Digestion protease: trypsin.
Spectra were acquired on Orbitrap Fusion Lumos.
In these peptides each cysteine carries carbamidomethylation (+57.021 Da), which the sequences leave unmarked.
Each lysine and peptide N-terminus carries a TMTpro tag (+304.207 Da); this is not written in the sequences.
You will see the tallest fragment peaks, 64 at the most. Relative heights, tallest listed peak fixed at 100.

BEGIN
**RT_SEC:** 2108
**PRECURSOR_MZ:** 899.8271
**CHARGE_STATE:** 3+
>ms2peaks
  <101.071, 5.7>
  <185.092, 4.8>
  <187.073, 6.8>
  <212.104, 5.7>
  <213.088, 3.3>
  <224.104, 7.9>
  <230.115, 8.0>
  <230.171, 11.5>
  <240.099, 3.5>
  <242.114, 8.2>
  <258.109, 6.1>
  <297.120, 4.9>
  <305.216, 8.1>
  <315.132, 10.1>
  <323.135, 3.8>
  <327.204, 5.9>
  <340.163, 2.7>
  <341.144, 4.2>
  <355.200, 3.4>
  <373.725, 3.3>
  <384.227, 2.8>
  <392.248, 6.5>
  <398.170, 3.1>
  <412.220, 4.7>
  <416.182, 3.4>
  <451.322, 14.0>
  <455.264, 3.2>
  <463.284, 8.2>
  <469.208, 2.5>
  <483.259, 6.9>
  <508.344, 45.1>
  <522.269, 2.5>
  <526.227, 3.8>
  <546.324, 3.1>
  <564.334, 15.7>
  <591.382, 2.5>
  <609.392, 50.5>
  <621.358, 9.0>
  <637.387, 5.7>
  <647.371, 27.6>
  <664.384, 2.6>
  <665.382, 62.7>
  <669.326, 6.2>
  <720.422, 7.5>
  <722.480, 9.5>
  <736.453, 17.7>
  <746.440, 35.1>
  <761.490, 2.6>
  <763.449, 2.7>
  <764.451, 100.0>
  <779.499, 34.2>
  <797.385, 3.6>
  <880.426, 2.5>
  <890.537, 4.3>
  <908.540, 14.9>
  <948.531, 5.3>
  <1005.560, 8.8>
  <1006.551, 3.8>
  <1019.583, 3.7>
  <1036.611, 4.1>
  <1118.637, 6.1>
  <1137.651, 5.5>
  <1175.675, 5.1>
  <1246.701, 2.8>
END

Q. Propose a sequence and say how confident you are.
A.
#1 SATTVPSGLGAGEQTQEGLTGK: 99%

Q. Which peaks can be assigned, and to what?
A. y1 (451.322); y2 (508.344); y3 (609.392); y4 (722.480); y5 (779.499); y6 (908.540); y7 (1036.611); y8 (1137.651); b1 (392.248); b2 (463.284); b3 (564.334); b4 (665.382); b5 (764.451); b7 (948.531); b8 (1005.560); b9 (1118.637); b10 (1175.675); b11 (1246.701); y3-18 (591.382); y5-18 (761.490); y6-18 (890.537); y7-17 (1019.583); b3-18 (546.324); b4-18 (647.371); b5-18 (746.440); a4 (637.387); a5 (736.453); PS internal (185.092); GE internal (187.073); QT-18 internal (212.104); PSG-18 internal (224.104); QT internal (230.115); EQ-18 internal (240.099); PSG internal (242.114); EQ internal (258.109); GEQ-18 internal (297.120); GEQ internal (315.132); PSGL internal (355.200); PSGLG internal (412.220); GEQT internal (416.182); PSGLGA internal (483.259); immonium Q (101.071); cleaved tag (305.216)

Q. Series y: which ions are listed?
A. y1, y2, y3, y4, y5, y6, y7 and y8.

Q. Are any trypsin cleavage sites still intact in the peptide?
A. There are none.

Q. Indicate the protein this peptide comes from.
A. Protein bassoon (Bsn, O88737), residues 326 to 347.